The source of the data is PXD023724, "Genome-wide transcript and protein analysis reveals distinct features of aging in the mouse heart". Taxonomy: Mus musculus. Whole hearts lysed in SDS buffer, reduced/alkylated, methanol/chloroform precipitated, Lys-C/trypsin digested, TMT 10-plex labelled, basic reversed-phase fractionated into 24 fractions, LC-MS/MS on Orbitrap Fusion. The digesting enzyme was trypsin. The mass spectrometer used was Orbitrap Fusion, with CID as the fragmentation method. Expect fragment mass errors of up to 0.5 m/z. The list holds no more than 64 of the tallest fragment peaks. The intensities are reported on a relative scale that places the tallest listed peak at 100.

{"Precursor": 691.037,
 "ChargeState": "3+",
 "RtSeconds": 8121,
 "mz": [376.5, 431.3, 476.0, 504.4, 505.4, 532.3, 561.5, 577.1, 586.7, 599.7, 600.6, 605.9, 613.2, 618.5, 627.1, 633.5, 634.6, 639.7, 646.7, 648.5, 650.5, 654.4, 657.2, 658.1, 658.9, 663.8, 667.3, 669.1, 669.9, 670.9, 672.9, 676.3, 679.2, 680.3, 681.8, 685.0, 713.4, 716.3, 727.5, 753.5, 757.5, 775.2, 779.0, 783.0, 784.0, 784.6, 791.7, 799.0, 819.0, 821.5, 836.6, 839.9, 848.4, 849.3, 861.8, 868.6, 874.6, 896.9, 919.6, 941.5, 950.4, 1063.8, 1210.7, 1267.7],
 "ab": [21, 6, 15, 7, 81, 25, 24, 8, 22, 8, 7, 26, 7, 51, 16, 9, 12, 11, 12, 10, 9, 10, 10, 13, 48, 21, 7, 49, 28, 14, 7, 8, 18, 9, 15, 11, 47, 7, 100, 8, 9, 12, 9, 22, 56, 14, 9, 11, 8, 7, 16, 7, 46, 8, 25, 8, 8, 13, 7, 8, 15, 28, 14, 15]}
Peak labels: 376.5 (y1+ +K[TMT6plex]), 505.4 (y2+ +E), 618.5 (y3+ +L), 861.8 (y5+ +GW), 561.5 (y7++ +IM[Oxidation]), 757.5 (y10++ +DYN), 836.6 (b6+), 476.0 (b7++ +N), 1063.8 (b8+ +I), 532.3 (b8++), 1210.7 (b9+ +M[Oxidation]), 605.9 (b9++), 1267.7 (b10+ +G), 634.6 (b10++), 727.5 (b11++ +W), 784.0 (b12++ +L), 848.4 (b13++ +E), 775.2 (b12-H2O++)
Plausible peptides:
* [TMT6plex]-AGTVDYNIM[Oxidation]GWLEK[TMT6plex] (confidence 0.99)
Theoretical neutral mass: 2070.0862 Da
Matched intensity: 48%
Cleavages seen: 9 of 13
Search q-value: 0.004
Peptide ends: one end was not made by the enzyme
Stretches of unproven order: A1-V4, D5-Y6